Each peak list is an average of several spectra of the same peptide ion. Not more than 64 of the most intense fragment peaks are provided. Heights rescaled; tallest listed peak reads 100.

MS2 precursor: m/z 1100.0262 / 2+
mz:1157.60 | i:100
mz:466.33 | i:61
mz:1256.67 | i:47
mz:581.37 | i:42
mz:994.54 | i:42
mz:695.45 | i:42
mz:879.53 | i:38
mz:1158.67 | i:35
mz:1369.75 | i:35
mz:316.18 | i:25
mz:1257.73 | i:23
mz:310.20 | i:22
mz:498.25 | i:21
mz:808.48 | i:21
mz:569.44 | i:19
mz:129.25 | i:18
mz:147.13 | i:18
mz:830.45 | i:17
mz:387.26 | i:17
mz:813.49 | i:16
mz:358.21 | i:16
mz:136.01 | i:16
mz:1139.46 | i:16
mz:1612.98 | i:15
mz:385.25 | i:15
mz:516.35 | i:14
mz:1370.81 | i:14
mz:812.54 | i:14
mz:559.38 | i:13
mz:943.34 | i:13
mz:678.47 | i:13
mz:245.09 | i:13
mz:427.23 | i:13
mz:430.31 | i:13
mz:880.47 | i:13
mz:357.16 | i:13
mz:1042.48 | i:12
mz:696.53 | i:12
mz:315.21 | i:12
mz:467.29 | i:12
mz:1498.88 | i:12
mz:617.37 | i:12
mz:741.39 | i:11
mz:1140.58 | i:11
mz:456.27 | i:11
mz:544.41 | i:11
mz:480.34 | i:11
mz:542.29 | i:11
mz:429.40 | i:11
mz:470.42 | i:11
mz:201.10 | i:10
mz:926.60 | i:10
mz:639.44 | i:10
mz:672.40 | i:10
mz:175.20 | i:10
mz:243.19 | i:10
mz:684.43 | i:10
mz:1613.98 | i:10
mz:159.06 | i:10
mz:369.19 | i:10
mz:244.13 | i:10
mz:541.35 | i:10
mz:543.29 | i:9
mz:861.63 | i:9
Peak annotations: 147.13 y(1)+, 310.20 y(2)+, 466.33 y(4)+, 581.37 y(5)+, 695.45 y(6)+, 808.48 y(7)+, 879.53 y(8)+, 994.54 y(9)+, 1157.60 y(10)+, 1256.67 y(11)+, 1369.75 y(12)+, 1498.88 y(13)+, 1612.98 y(14)+, 159.06 b(2)+, 387.26 b(4)+, 516.35 b(5)+, 830.45 b(8)+, 1042.48 b(10)+, 129.25 y(1)-H2O+, 678.47 y(6)-NH3+, 369.19 b(4)-H2O+, 498.25 b(5)-H2O+, 569.44 b(6)-H2O+, 684.43 b(7)-NH3+, 812.54 b(8)-H2O+, 813.49 b(8)-NH3+, 926.60 b(9)-NH3+, 559.38 a(6)+, 136.01 imm(Y), 467.29 y(4)+ M+1, 696.53 y(6)+ M+1, 880.47 y(8)+ M+1, 1158.67 y(10)+ M+1, 1257.73 y(11)+ M+1, 1370.81 y(12)+ M+1, 1613.98 y(14)+ M+1
Matches:
1. ASIDEANELVYDAINN(+0.98)GVYK 99%
Modified residues: deamidation on N16; Chemical formula: C96H147N23O36; Monoisotopic mass: 2198.0379 Da; Explained intensity: 72%; Bond coverage: 16 of 19; Stretches of unproven order: A1-S2, I3-D4, G17-V18

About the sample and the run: This sample is of Zea mays origin. Fragmentation used: HCD. MS2 resolution: low (0.5 m/z tolerance).